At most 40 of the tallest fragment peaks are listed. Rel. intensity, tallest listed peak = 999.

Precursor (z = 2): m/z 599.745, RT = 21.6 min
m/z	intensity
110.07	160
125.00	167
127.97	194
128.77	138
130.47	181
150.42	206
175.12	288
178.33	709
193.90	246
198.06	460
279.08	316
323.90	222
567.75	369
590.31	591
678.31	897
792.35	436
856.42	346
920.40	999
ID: M[+15.9949]MQNPMM[+15.9949]QR
Estimated probability: 30%
Runners-up: M[+15.9949]MQNPM[+15.9949]MQR (confidence 25%); MM[+15.9949]QNPMM[+15.9949]QR (confidence 20%); MM[+15.9949]QNPM[+15.9949]MQR (confidence 20%)
Protein: BY PROTMAP: gi|472581914|gb|EMS19622.1| tetratricopeptide repeat containing protein [Rhodosporidium toruloides NP11] gi|647394959|emb|CDR36195.1| RHTO0S01e16336g1_1 [Rhodosporidium toruloides] (FGENESH: predicted gene_1.747, A0A0K3CCJ5); Measured neutral mass: 1197.475 Da
Peak identities (top candidate): 175.12: y1+, 678.31: y5+, 792.35: y6+, 920.40: y7+, 279.08: b2+, 856.42: y7-CH4SO+, 567.75: p-CH4SO++

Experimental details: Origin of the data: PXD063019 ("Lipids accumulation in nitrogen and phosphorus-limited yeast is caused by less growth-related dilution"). Organisms in this study: Yarrowia lipolytica and Rhodotorula toruloides. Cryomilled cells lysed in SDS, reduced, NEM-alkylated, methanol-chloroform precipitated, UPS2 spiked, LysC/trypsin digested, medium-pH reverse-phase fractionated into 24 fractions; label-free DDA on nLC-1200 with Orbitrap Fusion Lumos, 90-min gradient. Sample details: strain: IFO0880; material: cells; method: label-free data-dependent acquisition, Orbitrap Fusion Lumos. The enzyme used for digestion was trypsin. The fragments were produced by HCD.